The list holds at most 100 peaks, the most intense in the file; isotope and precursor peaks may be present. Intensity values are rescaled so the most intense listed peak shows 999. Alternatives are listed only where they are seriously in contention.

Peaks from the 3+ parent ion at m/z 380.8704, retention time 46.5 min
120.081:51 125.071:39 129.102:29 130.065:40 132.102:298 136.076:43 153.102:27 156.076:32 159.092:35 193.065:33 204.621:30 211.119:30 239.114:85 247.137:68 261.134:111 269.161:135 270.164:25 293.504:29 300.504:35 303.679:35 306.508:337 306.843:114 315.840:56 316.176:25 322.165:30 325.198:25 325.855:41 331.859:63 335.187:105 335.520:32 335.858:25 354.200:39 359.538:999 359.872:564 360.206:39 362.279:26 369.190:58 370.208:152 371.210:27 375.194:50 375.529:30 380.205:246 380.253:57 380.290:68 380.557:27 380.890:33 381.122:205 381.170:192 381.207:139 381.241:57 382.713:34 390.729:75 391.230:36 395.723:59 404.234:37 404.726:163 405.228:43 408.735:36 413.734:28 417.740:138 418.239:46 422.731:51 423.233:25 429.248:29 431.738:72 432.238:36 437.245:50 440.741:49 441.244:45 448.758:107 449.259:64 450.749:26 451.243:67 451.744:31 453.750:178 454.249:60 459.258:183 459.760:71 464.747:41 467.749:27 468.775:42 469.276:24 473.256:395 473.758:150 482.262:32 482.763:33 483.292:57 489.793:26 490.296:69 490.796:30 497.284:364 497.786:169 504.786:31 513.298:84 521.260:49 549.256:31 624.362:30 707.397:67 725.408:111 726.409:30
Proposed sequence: M[Oxidation]PARWLTHL
Match probability: 0.99
Modified residues: oxidation on M1
Chemical formula: C52H81N15O12S
Theoretical neutral mass: 1139.5910 Da
Precursor error: -1.4 ppm
Share of listed intensity explained: 43%
Backbone bonds with an ion: 7 of 8
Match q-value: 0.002
Protein: Dol-P-Man:Man(5)GlcNAc(2)-PP-Dol alpha-1,3-mannosyltransferase (ALG3, Q92685)
Residues: 375-383
Organism: Homo sapiens
Stretches of unproven order: A3-R4
Matched peaks: 132.10 [y1], 269.16 [y2], 370.21 [y3], 483.29 [y4], 335.19 [y5^2], 448.76 [y7^2], 497.28 [y8^2], 331.86 [y8^3], 404.23 [y6-H2O^2], 404.73 [y6-NH3^2], 707.40 [b6-CH4SO], 359.54 [precursor-CH4SO^3], 375.19 [precursor-NH3^3], 325.20 [PAR internal], 624.36 [PARWL internal], 725.41 [PARWLT internal], 159.09 [immonium W], 270.16 [y2 13C], 359.87 [precursor-CH4SO^3 13C], 360.21 [precursor-CH4SO^3 13C2], 371.21 [y3 13C], 375.53 [precursor-NH3^3 13C], 405.23 [y6-NH3^2 13C], 449.26 [y7^2 13C], 497.79 [y8^2 13C], 726.41 [PARWLT internal 13C]

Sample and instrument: Species sampled: Homo sapiens. Undigested sample; no protease applied. The instrument was Q Exactive, and the fragmentation method was HCD.